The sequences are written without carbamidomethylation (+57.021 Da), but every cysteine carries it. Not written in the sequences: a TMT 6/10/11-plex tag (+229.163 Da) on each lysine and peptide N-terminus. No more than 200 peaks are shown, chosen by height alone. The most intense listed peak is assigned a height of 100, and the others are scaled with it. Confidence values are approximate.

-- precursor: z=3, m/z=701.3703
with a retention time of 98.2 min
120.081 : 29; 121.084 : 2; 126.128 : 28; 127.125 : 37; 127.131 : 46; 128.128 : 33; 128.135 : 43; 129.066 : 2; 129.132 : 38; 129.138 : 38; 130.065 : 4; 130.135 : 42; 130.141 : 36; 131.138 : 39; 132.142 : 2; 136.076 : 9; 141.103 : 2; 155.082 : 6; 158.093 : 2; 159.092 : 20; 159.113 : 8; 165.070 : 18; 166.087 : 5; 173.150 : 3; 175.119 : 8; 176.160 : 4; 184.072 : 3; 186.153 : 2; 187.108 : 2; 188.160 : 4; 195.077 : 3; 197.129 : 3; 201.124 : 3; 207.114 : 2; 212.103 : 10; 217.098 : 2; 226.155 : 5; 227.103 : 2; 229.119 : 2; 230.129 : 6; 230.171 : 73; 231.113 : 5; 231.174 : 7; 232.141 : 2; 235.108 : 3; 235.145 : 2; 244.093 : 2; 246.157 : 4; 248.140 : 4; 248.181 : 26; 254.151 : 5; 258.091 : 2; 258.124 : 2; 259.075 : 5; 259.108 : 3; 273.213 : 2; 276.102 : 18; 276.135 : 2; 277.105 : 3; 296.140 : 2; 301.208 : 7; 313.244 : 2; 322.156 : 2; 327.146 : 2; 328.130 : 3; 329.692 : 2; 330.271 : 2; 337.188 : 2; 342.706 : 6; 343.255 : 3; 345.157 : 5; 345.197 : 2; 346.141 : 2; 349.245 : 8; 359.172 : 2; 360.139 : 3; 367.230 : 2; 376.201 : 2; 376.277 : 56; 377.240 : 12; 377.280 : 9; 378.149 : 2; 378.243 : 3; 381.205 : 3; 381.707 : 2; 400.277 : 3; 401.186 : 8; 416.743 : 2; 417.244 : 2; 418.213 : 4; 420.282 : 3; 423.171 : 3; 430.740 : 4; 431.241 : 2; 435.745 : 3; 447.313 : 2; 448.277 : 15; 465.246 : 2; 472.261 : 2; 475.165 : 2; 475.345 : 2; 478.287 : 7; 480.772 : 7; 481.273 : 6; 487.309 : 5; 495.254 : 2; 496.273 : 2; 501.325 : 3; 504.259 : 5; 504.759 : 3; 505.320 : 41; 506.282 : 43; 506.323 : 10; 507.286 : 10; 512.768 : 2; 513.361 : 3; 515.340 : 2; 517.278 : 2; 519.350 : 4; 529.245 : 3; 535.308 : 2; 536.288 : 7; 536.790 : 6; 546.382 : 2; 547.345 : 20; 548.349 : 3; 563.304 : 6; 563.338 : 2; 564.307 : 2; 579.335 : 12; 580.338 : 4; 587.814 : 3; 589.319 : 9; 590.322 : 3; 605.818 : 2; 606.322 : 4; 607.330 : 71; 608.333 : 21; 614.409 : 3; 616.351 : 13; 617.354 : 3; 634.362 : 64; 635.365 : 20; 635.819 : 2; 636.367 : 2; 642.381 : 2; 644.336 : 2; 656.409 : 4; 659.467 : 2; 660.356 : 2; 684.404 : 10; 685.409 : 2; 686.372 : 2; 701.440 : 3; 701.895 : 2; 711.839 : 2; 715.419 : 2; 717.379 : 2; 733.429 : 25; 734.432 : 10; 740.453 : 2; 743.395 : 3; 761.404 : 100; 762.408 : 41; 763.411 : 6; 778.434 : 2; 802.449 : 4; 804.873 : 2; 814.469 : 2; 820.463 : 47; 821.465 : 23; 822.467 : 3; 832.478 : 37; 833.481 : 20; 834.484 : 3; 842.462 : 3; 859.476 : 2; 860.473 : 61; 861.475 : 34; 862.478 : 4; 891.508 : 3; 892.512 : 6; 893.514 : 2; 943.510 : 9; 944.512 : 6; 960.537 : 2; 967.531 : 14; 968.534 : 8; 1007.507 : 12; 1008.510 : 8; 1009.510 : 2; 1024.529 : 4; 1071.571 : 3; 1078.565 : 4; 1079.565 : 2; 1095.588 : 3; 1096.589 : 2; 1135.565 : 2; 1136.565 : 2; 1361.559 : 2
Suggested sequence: FETPGVM[Oxidation]QFSVEEK [0.99]
Formula: C89[13C]8H150N18[15N]2O29S; Theoretical neutral mass: 2101.0807 Da; Cleavages seen: 12 of 13; Taxon: Mus musculus
Labelled peaks: y1 (376.277), y2 (505.320), y3 (634.362), y4 (733.429), y5 (820.463), y6 (967.531), y7 (1095.588), b1 (377.240), b2 (506.282), b3 (607.330), b5 (761.404), b6 (860.473), b7 (1007.507), b8 (1135.565), y2-H2O (487.309), y3-H2O (616.351), y4-H2O (715.419), y5-H2O (802.449), y7-NH3 (1078.565), b3-H2O (589.319), b4-H2O (686.372), b5-H2O (743.395), b6-H2O (842.462), b7-CH4SO (943.510), b8-CH4SO (1071.571), a1 (349.245), a2 (478.287), a3 (579.335), a6 (832.478), internal PG (155.082), internal SV-CO (159.113), internal SV (187.108), internal VE-CO (201.124), internal FS-CO (207.114), internal FS-H2O (217.098), internal VE (229.119), internal FS (235.108), internal QF-CO (248.140), internal PGV (254.151), internal M[Oxidation]Q (276.102), internal QF (276.135), internal PGVM[Oxidation] (401.186), internal M[Oxidation]QF (423.171), internal PGVM[Oxidation]Q (529.245), immonium F (120.081), tag ion (230.171), reporter ion (126.128), reporter ion (127.125), reporter ion (127.131), reporter ion (128.128), reporter ion (128.135), reporter ion (129.132), reporter ion (129.138), reporter ion (130.135), reporter ion (130.141), reporter ion (131.138), immonium F iso1 (121.084), reporter ion iso1 (132.142), tag ion iso1 (231.174), internal M[Oxidation]Q iso1 (277.105), y1 iso1 (377.280), b1 iso1 (378.243), y2 iso1 (506.323), b2 iso1 (507.286), a3 iso1 (580.338), b3-H2O iso1 (590.322), b3 iso1 (608.333), y3-H2O iso1 (617.354), y3 iso1 (635.365), y3 iso2 (636.367), y4 iso1 (734.432), b5 iso1 (762.408), b5 iso2 (763.411), y5 iso1 (821.465), y5 iso2 (822.467), a6 iso1 (833.481), a6 iso2 (834.484), b6 iso1 (861.475), b6 iso2 (862.478), b7-CH4SO iso1 (944.512), y6 iso1 (968.534), b7 iso1 (1008.510), b7 iso2 (1009.510), y7-NH3 iso1 (1079.565), y7 iso1 (1096.589), b8 iso1 (1136.565)

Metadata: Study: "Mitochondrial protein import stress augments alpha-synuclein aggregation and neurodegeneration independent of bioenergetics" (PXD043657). Biological source: Mus musculus. The sample: material: spinal cord, Triton X-100 insoluble fraction; extract: 0.5% Triton X-100 insoluble fraction. enzyme=trypsin. Which instrument? Orbitrap Fusion Lumos.